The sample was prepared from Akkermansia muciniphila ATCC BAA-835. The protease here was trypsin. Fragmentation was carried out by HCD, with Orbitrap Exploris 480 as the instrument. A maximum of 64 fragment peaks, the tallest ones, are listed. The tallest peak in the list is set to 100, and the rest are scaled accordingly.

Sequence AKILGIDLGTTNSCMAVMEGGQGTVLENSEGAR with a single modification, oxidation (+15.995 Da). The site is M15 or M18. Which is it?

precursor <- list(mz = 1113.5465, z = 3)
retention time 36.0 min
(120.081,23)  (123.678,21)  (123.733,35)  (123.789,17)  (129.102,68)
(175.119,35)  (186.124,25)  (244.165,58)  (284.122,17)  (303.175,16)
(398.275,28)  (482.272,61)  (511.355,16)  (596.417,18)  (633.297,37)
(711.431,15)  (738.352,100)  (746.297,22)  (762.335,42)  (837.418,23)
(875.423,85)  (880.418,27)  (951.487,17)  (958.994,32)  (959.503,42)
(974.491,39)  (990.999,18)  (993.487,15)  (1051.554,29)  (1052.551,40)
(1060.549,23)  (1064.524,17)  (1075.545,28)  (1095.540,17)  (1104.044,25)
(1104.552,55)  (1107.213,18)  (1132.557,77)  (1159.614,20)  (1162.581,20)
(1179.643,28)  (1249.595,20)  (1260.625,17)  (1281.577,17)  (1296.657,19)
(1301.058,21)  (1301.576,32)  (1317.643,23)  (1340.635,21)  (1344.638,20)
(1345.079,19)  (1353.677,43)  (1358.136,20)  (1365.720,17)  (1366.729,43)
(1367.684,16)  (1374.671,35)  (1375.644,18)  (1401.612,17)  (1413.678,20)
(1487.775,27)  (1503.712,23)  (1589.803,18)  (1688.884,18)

The peptide is AKILGIDLGTTNSCMAVM(ox)EGGQGTVLENSEGAR, with the modification on M18. The fragment evidence, b16 at 1589.803 and b17 at 1688.884, agrees with M18 but not with M15.

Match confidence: 85%
Fragment matches: {"y1": 175.12, "y3": 303.18, "b6": 596.42, "y6": 633.30, "b7": 711.43, "y7": 762.34, "y8": 875.42, "y9": 974.49, "y10": 1075.55, "b22++": 1104.04, "b22++ 13C": 1104.55, "y11": 1132.56, "y12": 1260.63, "y13": 1317.64, "b27-H2O++": 1344.64, "b27++": 1353.68, "y14": 1374.67, "y15": 1503.71, "b16": 1589.80, "b17": 1688.88}